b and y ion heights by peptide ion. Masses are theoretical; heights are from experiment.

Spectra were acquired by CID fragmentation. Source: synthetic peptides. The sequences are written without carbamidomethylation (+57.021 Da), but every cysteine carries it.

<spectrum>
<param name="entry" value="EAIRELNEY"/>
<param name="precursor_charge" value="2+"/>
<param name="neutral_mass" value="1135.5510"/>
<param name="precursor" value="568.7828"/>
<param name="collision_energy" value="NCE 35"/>
<MZ>182.081 201.087 311.124 314.171 356.703 413.725 425.167 468.743 470.272 478.246 504.261 538.251 599.315 667.293 712.399 823.394 826.442 936.479 955.484</MZ>
<int>47 5 25 4 4 5 66 7 18 100 3 8 7 12 62 26 49 11 57</int>
<ion>"y1+" "b2+" "y2+" "b3+" "b6++" "b7++" "y3+" "y7++" "b4+" "b8++" "y8++" "y4+" "b5+" "y5+" "b6+" "y6+" "b7+" "y7+" "b8+"</ion>
</spectrum>

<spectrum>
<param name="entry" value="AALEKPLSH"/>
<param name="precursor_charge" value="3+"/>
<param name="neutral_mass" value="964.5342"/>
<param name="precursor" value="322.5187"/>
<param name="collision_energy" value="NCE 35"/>
<MZ>143.081 156.077 227.126 355.695 356.193 412.237 447.756 453.246</MZ>
<int>10 1 1 5 2 100 14 2</int>
<ion>"b2+" "y1+" "y4++" "y6++" "y3+" "y7++" "y8++" "y4+"</ion>
</spectrum>

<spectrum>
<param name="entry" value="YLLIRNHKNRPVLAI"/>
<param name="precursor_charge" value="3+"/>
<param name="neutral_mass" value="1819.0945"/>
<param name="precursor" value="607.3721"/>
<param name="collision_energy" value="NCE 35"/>
<MZ>203.139 277.155 390.239 455.767 512.344 519.814 524.325 576.835 581.346 654.886 659.424 668.445 715.939 752.947 772.481 773.467 782.488 809.489 829.023 845.007 910.583</MZ>
<int>2 8 3 9 2 22 2 2 1 4 9 2 22 6 100 18 17 36 14 80 9</int>
<ion>"y2+" "b2+" "b3+" "b7++" "y5+" "b8++" "y9++" "b9++" "y10++" "b10++" "b5+" "y6+" "y12++" "b12++" "y13++" "b6+" "y7+" "b13++" "y14++" "b14++" "y8+"</ion>
</spectrum>

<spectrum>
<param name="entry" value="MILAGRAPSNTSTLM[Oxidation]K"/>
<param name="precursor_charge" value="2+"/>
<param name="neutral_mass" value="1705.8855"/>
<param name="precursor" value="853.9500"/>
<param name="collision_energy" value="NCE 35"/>
<MZ>642.376 675.346 696.360 713.413 731.888 810.465 994.487 1011.540 1112.588 1300.668 1413.752</MZ>
<int>75 25 25 75 75 50 50 25 25 25 100</int>
<ion>"b6+" "y13++" "y6+" "b7+" "y14++" "b8+" "y9+" "b10+" "b11+" "b13+" "b14+"</ion>
</spectrum>

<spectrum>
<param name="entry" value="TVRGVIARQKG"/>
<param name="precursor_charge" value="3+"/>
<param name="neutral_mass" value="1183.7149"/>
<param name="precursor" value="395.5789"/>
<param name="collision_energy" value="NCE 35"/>
<MZ>201.123 204.134 207.627 244.651 257.161 280.169 313.703 332.193 336.711 349.221 357.224 386.245 414.246 427.272 488.294 491.301 492.807 513.314 542.341 555.349 559.331 626.398 672.415 697.436</MZ>
<int>4 2 2 2 13 8 6 2 19 2 4 2 11 31 11 34 12 100 40 16 43 15 9 1</int>
<ion>"b2+" "y2+" "b4++" "y4++" "b5++" "y5++" "b6++" "y3+" "y6++" "b7++" "b3+" "y7++" "b4+" "b8++" "y4+" "b9++" "y9++" "b5+" "y10++" "b10++" "y5+" "b6+" "y6+" "b7+"</ion>
</spectrum>

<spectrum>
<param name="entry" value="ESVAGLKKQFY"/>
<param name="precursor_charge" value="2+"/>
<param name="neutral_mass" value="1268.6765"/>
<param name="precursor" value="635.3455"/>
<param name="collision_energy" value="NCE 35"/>
<MZ>182.081 217.082 316.150 329.150 343.198 357.203 387.187 413.745 442.255 444.209 457.208 471.274 477.774 527.308 544.809 557.293 570.824 585.303 685.388 713.398 813.483 826.482 883.504 941.541 954.541 1053.609 1088.610</MZ>
<int>3 3 63 41 2 4 47 2 11 63 9 11 46 30 45 56 44 43 20 51 48 20 100 53 70 2 3</int>
<ion>"y1+" "b2+" "b3+" "y2+" "b7++" "y5++" "b4+" "y6++" "y7++" "b5+" "y3+" "b9++" "y8++" "y9++" "b10++" "b6+" "y10++" "y4+" "b7+" "y5+" "b8+" "y6+" "y7+" "b9+" "y8+" "y9+" "b10+"</ion>
</spectrum>

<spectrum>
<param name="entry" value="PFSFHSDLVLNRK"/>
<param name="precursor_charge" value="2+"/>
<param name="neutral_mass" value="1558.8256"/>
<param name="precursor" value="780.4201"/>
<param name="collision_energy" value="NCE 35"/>
<MZ>245.128 332.160 417.257 472.780 479.229 515.753 530.341 541.309 572.295 614.844 616.288 629.409 658.359 703.320 707.367 731.894 742.493 818.347 857.520 931.431 944.552 1030.499 1081.611 1143.583 1228.680 1257.626 1315.712 1413.727</MZ>
<int>9 15 9 3 6 3 41 21 3 24 44 26 82 15 76 35 100 68 29 18 82 26 65 15 12 9 21 18</int>
<ion>"b2+" "b3+" "y3+" "y8++" "b4+" "b9++" "y4+" "y9++" "b10++" "y10++" "b5+" "y5+" "y11++" "b6+" "b12++" "y12++" "y6+" "b7+" "y7+" "b8+" "y8+" "b9+" "y9+" "b10+" "y10+" "b11+" "y11+" "b12+"</ion>
</spectrum>

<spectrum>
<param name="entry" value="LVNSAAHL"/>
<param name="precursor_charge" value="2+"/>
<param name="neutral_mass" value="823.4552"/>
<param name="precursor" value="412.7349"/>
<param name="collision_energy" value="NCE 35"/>
<MZ>213.160 269.161 306.659 327.203 340.198 347.188 356.193 485.272 498.267 612.310 711.378</MZ>
<int>37 4 3 6 12 4 2 4 9 100 3</int>
<ion>"b2+" "y2+" "y6++" "b3+" "y3+" "b7++" "y7++" "b5+" "y5+" "y6+" "y7+"</ion>
</spectrum>

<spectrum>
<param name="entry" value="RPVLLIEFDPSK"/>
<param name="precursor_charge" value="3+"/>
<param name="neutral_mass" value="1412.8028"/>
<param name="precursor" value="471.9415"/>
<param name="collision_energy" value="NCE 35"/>
<MZ>147.113 233.660 290.202 297.150 331.198 346.745 353.230 361.671 411.266 418.213 446.225 466.314 484.800 531.297 542.313 579.398 580.832 593.293 634.356 692.482 722.336 821.524 835.420</MZ>
<int>2 2 10 3 6 45 11 11 65 33 11 15 12 2 7 100 19 36 4 11 40 2 5</int>
<ion>"y1+" "b4++" "b5++" "y5++" "y3+" "b6++" "b3+" "y6++" "b7++" "y7++" "y4+" "b4+" "b8++" "y9++" "b9++" "b5+" "y10++" "y5+" "b11++" "b6+" "y6+" "b7+" "y7+"</ion>
</spectrum>

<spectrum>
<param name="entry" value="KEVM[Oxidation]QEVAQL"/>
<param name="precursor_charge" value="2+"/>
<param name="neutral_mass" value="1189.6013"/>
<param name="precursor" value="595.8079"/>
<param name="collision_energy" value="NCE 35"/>
<MZ>260.160 331.198 357.213 430.266 466.231 504.249 530.261 559.309 632.307 687.367 761.350 834.403 860.418 931.455 933.471 1059.514</MZ>
<int>11 12 6 11 25 10 100 2 5 4 13 3 55 42 1 4</int>
<ion>"y2+" "y3+" "b3+" "y4+" "b8++" "b4+" "b9++" "y5+" "b5+" "y6+" "b6+" "y7+" "b7+" "b8+" "y8+" "b9+"</ion>
</spectrum>

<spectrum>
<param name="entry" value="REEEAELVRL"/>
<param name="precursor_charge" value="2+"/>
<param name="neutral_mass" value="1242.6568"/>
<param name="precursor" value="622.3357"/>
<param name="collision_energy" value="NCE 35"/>
<MZ>286.151 288.203 387.271 415.194 429.204 500.355 544.236 615.273 629.398 700.435 744.316 829.478 857.400 956.468 958.520 1087.563</MZ>
<int>11 5 30 30 2 68 55 7 5 52 100 41 57 50 23 20</int>
<ion>"b2+" "y2+" "y3+" "b3+" "b7++" "y4+" "b4+" "b5+" "y5+" "y6+" "b6+" "y7+" "b7+" "b8+" "y8+" "y9+"</ion>
</spectrum>

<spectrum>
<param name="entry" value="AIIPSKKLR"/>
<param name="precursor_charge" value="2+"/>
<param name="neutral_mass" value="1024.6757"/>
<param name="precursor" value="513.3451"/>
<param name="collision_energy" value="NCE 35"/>
<MZ>175.119 185.128 288.203 298.213 316.216 364.742 416.298 421.285 426.289 477.827 482.297 544.393 631.425 728.478 841.562 851.571</MZ>
<int>4 17 2 7 2 88 6 60 1 3 5 3 6 100 8 3</int>
<ion>"y1+" "b2+" "y2+" "b3+" "y5++" "y6++" "y3+" "y7++" "b8++" "y8++" "b5+" "y4+" "y5+" "y6+" "y7+" "b8+"</ion>
</spectrum>

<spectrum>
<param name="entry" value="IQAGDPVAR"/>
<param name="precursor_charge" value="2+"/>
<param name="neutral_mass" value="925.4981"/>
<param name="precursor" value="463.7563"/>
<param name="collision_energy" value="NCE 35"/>
<MZ>242.150 313.187 370.208 407.214 442.277 485.235 557.304 614.326 685.363</MZ>
<int>37 11 6 10 17 8 2 18 100</int>
<ion>"b2+" "b3+" "b4+" "y8++" "y4+" "b5+" "y5+" "y6+" "y7+"</ion>
</spectrum>

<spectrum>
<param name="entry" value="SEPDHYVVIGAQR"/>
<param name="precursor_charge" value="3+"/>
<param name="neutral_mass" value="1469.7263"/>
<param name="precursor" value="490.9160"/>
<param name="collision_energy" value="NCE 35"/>
<MZ>217.082 272.664 303.178 322.198 374.215 414.680 431.236 464.214 520.756 521.793 544.320 549.267 584.785 627.833 643.389 828.352 927.421</MZ>
<int>14 9 1 4 7 5 42 20 13 14 15 7 1 100 6 5 10</int>
<ion>"b2+" "y5++" "y2+" "y6++" "y3+" "b7++" "y4+" "b8++" "b9++" "y9++" "y5+" "b10++" "b11++" "y11++" "y6+" "b7+" "b8+"</ion>
</spectrum>